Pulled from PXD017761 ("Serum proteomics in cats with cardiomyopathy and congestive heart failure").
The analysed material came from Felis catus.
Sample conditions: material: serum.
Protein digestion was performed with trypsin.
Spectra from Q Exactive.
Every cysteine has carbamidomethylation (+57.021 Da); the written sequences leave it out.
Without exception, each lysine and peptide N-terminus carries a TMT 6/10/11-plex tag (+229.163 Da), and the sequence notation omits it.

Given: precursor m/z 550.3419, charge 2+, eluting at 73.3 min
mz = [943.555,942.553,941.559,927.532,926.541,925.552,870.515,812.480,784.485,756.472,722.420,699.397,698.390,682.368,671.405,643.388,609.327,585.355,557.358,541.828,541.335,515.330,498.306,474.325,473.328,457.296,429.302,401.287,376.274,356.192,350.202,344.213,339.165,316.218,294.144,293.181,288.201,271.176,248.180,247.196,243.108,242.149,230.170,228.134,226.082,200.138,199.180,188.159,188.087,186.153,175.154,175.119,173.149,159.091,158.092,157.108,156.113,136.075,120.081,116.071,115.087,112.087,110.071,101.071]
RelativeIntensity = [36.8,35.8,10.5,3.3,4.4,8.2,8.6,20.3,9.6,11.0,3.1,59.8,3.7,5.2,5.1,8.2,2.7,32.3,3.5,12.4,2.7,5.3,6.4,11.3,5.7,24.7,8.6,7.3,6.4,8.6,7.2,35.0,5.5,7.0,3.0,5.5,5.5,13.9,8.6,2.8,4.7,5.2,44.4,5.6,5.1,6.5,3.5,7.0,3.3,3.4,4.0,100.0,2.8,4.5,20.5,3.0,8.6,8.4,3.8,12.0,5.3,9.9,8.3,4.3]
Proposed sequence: NLQNLLR
Confidence: tentative
Close rivals: NIQNLLR (tentative)
The sequence fits with Ile and with Leu.
Fragment assignments, taking the likeliest candidate:
175.119,y1
288.201,y2
401.287,y3
515.330,y4
643.388,y5
756.472,y6
344.213,b1
457.296,b2
585.355,b3
699.397,b4
812.480,b5
157.108,y1-H2O
158.092,y1-NH3
271.176,y2-NH3
498.306,y4-NH3
682.368,b4-NH3
316.218,a1
429.302,a2
557.358,a3
671.405,a4
784.485,a5
541.335,parent-H2O²⁺
541.828,parent-NH3²⁺
200.138,int(NL-CO)
228.134,int(NL)
242.149,int(LQ)
243.108,int(QN)
356.192,int(LQN)
101.071,imm Q
112.087,imm R-NH3
230.170,cleaved tag